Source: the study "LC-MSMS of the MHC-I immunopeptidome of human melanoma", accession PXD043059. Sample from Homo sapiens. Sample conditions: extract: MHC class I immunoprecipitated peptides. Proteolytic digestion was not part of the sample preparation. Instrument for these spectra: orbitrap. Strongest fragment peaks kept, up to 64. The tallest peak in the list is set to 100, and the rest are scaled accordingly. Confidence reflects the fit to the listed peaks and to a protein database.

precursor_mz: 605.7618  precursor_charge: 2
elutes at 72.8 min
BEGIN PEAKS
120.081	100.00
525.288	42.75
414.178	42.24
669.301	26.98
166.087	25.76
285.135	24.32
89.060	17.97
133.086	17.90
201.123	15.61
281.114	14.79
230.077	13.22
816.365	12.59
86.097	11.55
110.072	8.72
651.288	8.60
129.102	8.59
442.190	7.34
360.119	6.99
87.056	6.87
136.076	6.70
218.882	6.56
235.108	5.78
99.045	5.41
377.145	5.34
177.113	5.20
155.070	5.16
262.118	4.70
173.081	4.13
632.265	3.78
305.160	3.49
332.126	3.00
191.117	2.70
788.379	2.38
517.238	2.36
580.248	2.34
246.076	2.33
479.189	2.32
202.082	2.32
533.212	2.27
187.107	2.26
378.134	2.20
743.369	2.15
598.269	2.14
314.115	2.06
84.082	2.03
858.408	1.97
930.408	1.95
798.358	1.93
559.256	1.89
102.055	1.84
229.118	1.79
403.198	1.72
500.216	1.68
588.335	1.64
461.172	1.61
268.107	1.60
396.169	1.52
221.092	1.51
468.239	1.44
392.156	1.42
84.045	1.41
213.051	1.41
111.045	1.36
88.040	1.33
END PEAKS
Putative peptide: FHEPSAFNDF
Posterior probability: 99%
PTMs: none
Molecular formula: C57H71N13O17
Calculated monoisotopic mass: 1209.5091 Da
Explained intensity: 60%
Bonds covered: 7 of 9
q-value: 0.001
Organism: Homo sapiens
Stretches of unproven order: F1-H2, P4-S5
Matched peaks: 84.045: Imm-E-H2O, 87.056: Imm-N, 88.040: Imm-D, 102.055: Imm-E, 110.072: Imm-H, 120.081: Imm-F, 166.087: y1, 202.082: int. ND-CO, 230.077: int. ND, 262.118: int. FN, 281.114: y2, 285.135: b2, 377.145: y3-H2O, 378.134: y3-NH3, 396.169: b3-H2O, 403.198: int. PSAF, 414.178: b3, 517.238: int. PSAFN, 580.248: b5-H2O, 598.269: b5, 632.265: int. PSAFND, 651.288: b6-H2O, 669.301: b6, 788.379: a7, 798.358: b7-H2O, 816.365: b7, 930.408: b8